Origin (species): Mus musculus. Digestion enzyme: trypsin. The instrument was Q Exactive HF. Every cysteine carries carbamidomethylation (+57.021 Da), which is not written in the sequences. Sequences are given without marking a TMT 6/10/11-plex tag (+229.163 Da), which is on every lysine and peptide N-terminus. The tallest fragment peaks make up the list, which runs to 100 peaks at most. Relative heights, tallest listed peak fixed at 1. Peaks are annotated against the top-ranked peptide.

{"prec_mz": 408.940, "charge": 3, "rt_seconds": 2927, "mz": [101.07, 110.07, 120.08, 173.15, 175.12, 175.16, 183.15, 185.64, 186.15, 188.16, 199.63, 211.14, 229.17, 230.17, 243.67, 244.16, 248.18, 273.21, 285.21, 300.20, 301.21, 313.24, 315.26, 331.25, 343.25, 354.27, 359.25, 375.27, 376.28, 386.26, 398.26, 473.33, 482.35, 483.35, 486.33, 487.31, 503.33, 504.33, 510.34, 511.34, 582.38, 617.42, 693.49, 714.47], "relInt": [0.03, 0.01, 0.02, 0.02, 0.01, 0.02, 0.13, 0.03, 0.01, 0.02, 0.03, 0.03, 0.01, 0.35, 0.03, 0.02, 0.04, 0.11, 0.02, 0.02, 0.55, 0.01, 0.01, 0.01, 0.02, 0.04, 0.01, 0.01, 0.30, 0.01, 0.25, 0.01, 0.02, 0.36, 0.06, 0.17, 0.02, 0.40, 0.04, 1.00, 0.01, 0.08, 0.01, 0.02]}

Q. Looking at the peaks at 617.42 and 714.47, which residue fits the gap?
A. The gap comes to 97.05. The residue that fits is proline (P), residue mass 97.05.

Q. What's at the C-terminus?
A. That is lysine (K).

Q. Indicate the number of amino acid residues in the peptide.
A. It contains 7 residues.

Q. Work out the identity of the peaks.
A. [(376.28, "y1 +K"), (504.33, "y2 +Q"), (617.42, "y3 +I"), (714.47, "y4 +P"), (301.21, "b1 +A"), (398.26, "b2 +P"), (511.34, "b3 +L"), (359.25, "y1-NH3"), (486.33, "y2-H2O"), (487.31, "y2-NH3"), (244.16, "y2-NH3++"), (273.21, "a1"), (483.35, "a3"), (183.15, "internal PL-CO"), (211.14, "internal PL"), (101.07, "Imm-Q"), (230.17, "tag ion")]

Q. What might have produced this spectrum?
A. APLPIQK
P(correct): 90%

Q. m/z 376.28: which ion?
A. The signal at m/z 376.28 is annotated y1: the last residue (K), charge 1+.

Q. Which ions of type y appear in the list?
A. y1, y2, y3 and y4.

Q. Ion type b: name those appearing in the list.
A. b1, b2 and b3.